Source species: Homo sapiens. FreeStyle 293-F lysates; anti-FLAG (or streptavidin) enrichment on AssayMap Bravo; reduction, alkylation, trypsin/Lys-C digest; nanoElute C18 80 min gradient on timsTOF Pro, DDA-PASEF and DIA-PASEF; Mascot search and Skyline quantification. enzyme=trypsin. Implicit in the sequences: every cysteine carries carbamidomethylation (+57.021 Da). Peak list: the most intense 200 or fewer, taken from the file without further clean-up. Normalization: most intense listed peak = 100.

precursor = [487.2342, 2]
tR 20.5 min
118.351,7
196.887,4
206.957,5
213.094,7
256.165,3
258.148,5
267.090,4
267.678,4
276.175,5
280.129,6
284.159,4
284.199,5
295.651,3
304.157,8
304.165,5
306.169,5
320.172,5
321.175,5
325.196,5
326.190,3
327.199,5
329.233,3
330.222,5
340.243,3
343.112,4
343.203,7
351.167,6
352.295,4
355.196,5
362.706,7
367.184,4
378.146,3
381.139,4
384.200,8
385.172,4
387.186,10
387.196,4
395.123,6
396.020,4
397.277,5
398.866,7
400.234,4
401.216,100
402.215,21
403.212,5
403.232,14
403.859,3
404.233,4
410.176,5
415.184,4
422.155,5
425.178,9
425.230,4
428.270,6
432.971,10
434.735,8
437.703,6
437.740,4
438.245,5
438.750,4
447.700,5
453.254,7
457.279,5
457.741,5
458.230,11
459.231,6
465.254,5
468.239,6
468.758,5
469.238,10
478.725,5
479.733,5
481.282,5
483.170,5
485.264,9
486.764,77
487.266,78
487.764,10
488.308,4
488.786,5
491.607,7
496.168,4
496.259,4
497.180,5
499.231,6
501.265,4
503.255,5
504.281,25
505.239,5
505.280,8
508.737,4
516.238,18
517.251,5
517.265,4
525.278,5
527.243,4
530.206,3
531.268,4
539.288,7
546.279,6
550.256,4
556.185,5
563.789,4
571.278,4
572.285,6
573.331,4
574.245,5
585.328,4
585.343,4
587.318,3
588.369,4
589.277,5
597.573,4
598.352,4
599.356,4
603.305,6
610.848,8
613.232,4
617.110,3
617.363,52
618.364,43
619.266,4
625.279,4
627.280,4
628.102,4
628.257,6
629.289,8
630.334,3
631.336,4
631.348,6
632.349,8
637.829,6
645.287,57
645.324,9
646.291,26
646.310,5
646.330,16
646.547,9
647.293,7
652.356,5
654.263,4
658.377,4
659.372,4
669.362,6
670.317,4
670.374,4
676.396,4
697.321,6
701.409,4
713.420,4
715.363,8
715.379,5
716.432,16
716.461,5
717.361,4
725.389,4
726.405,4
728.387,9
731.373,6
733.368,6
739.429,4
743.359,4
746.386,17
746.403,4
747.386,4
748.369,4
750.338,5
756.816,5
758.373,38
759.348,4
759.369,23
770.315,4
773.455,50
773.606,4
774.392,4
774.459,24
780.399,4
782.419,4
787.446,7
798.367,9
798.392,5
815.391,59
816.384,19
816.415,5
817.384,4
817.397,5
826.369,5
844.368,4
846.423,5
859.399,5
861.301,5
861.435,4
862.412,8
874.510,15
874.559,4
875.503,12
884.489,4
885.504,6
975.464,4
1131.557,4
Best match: no reliable match
Precursor neutral mass: 972.454 Da